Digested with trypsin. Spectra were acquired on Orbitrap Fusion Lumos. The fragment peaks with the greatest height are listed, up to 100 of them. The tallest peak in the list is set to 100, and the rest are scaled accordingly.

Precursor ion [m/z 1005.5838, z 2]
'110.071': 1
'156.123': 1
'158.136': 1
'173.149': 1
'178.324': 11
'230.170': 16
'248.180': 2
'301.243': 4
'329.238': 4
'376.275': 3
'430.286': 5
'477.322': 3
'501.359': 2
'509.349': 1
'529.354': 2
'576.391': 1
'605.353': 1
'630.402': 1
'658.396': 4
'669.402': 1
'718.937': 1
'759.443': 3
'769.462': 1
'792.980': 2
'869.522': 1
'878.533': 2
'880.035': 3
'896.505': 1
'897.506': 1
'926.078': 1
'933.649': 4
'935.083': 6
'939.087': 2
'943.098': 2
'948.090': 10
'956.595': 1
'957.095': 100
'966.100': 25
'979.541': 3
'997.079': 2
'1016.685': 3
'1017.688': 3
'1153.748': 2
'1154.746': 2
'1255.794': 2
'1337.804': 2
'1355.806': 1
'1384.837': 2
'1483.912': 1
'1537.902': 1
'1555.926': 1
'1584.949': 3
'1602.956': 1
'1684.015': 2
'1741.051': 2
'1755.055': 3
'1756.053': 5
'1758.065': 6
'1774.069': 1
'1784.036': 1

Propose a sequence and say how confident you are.
1) [+229.1629]-VTVETHT[+79.9663]K[+229.1629]VTK[+229.1629] (confidence 0.99)

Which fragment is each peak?
376.275	y1 +K[+229.1629]
477.322	y2 +T
576.391	y3 +V
933.649	y4 +K[+229.1629]
329.238	b1 +[+229.1629]-V
430.286	b2 +T
529.354	b3 +V
658.396	b4 +E
759.443	b5 +T
896.505	b6 +H
1016.685	y5-H3PO4
1153.748	y6-H3PO4
979.541	b7-H3PO4
301.243	a1
501.359	a3
630.402	a4
956.595	p-H3PO4 2+
110.071	imm H
230.170	tag ion
897.506	b6 13C
1017.688	y5-H3PO4 13C
1154.746	y6-H3PO4 13C

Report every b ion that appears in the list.
b1, b2, b3, b4, b5 and b6.

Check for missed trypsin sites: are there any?
Yes, 1: after K8.